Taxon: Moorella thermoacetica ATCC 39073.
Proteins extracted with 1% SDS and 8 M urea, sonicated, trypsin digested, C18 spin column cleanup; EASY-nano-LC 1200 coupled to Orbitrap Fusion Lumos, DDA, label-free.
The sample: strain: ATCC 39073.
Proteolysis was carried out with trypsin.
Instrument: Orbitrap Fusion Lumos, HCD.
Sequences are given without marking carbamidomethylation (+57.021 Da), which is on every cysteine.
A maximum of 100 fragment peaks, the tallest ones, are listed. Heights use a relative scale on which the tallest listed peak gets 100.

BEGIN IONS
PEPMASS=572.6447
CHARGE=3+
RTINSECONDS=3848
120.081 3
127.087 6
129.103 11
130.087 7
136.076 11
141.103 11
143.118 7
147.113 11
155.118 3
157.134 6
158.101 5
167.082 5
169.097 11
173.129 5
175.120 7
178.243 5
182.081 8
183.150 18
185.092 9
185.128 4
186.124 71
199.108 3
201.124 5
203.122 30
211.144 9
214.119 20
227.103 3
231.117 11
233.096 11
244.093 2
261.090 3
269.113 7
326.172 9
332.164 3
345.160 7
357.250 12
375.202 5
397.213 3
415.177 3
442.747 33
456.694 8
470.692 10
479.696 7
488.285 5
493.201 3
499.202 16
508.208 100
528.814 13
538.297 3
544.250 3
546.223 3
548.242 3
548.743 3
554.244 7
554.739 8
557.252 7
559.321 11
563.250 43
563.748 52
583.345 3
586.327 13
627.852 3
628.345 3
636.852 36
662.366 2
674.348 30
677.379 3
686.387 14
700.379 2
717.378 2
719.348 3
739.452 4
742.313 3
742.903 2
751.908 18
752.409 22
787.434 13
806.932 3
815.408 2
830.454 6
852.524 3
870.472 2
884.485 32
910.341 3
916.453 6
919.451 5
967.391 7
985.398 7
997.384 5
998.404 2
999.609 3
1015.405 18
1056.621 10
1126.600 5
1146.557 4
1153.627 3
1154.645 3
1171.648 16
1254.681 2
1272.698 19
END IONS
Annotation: 120.081 F immonium, 129.103 y1-18, 130.087 y1-17, 147.113 y1, 186.124 a2, 214.119 b2, 332.164 internal MVT, 345.160 b3, 357.250 y3, 528.814 y9^2, 583.345 y5, 586.327 y10^2, 627.852 y11-18^2, 628.345 y11-17^2, 636.852 y11^2, 677.379 y12-18^2, 686.387 y12^2, 739.452 y6, 742.903 y13-18^2, 751.908 y13^2, 752.409 y13^2 M+1, 852.524 y7, 999.609 y8, 1056.621 y9, 1171.648 y10, 1254.681 y11-18, 1272.698 y11
Assignment: NVMVTN(deam)GFIRPEPLK
ID confidence: near certain
Next best: none close
PTMs: deamidation on N6
Precursor error: +2.7 ppm
Bonds covered: 11 of 14
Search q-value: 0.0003
Order taken from the database: N1-V2, P11-E12, P13-L14